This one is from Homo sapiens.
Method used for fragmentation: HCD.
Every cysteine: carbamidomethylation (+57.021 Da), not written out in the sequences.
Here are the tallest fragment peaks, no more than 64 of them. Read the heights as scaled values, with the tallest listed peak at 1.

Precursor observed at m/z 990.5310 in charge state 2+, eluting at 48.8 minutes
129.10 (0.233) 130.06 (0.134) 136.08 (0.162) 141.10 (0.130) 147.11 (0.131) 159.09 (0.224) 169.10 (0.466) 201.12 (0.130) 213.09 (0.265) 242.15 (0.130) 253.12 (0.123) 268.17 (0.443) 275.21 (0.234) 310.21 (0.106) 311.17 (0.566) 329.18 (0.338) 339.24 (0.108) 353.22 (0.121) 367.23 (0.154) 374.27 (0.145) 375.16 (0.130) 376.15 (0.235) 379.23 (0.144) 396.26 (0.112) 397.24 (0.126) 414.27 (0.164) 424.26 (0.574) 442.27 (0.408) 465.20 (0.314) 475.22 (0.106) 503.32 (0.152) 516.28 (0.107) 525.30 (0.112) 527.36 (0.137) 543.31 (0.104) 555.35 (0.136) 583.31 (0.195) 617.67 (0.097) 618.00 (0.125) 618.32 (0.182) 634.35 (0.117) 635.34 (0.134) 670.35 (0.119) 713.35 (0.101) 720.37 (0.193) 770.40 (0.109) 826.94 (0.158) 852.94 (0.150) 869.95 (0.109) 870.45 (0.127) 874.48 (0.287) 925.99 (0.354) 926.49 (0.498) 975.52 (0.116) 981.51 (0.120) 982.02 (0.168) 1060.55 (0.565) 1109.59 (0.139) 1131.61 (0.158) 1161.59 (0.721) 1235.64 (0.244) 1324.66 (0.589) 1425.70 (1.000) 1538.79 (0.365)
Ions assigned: 147.11 y1; 275.21 y2; 374.27 y3; 503.32 y4; 874.48 y7; 1060.55 y9; 1161.59 y10; 1324.66 y11; 1425.70 y12; 713.35 y12++; 1538.79 y13; 869.95 y15++; 926.49 y16++; 242.15 b3; 329.18 b4; 442.27 b5; 555.35 b6; 129.10 y1-H2O; 311.17 b4-H2O; 424.26 b5-H2O; 414.27 a5; 527.36 a6; 981.51 parent-H2O++; 982.02 parent-NH3++; 201.12 internal IS; 136.08 Imm-Y; 159.09 Imm-W
Candidates, best first:
1. GAISLLTYTGEGQWEVKK, probability 0.99
PTMs: none
Chemical formula: C90H142N22O28
Calculated mass: 1979.0364 Da
Share of listed intensity explained: 57%
Protein: Protein SEC13 homolog (SEC13, P55735)
Location: 127-144
Measured neutral mass: 1979.047 Da
Residues whose order the peaks leave open: G1-A2, G10-E11, G12-W14